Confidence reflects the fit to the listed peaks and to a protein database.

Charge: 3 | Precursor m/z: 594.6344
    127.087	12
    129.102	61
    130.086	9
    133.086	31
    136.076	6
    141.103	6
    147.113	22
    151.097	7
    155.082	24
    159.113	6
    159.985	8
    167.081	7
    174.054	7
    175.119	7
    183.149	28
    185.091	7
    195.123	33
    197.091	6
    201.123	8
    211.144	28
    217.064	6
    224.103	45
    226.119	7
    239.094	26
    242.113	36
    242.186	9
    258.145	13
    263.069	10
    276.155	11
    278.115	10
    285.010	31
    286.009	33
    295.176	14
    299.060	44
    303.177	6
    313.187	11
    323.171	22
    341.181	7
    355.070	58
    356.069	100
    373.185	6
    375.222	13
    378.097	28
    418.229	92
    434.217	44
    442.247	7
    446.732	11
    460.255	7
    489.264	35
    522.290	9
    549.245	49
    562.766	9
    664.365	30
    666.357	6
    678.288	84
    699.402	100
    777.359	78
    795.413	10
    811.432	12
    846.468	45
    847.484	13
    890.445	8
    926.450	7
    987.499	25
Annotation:
y1 +R: 175.12
y2 +Q: 303.18
y3 +M: 434.22
y4 +D: 549.25
y5 +E: 678.29
y6 +V: 777.36
y7 +L: 890.45
y8 +P: 987.50
b2 +LK: 242.19
b5 +SW[Trp->Kynurenin]F: 666.36
b6 +E: 795.41
b7 2+ +P: 446.73
Putative peptide: LKSW[Trp->Kynurenin]FEPLVEDMQR
Reliability: 85%
Cleavages seen: 10 of 13
From protein: Apolipoprotein E (APOE, P02649)
Position in protein: 279-292
Organism: Homo sapiens
Observed mass: 1780.881 Da

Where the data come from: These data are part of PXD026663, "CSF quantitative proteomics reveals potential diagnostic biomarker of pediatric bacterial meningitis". Organism(s): Homo sapiens. Recorded for this sample: material: cerebrospinal fluid. The sample was digested using trypsin. MS instrument: Q Exactive. Note that fragments of known charge are reported as if singly charged.